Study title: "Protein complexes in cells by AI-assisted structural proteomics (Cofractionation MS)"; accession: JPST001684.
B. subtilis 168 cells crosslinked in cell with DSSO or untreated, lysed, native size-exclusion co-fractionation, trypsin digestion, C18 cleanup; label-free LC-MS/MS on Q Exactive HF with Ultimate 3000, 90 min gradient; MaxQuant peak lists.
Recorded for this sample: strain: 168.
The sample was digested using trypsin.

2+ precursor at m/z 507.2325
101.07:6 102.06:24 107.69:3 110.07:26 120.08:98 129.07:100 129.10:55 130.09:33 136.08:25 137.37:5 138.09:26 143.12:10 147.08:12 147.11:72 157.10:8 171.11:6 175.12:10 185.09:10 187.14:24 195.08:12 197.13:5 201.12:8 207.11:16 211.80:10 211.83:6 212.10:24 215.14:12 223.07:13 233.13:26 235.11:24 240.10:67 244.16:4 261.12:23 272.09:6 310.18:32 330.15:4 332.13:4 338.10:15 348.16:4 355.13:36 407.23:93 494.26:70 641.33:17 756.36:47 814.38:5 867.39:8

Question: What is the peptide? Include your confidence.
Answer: EQDFSPYK
Posterior probability: 99%
Also possible: none

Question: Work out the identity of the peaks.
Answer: {"Q immonium": 101.07, "a1": 102.06, "F immonium": 120.08, "y1-H2O": 129.10, "y1-NH3": 130.09, "Y immonium": 136.08, "y1": 147.11, "internal SP-CO": 157.10, "internal SP": 185.09, "internal FS-CO": 207.11, "internal PY-CO": 233.13, "internal FS": 235.11, "b2-H2O": 240.10, "internal PY": 261.12, "y2": 310.18, "internal SPY": 348.16, "b3-H2O": 355.13, "y3": 407.23, "y4": 494.26, "y5": 641.33, "y6": 756.36, "y7-NH3": 867.39}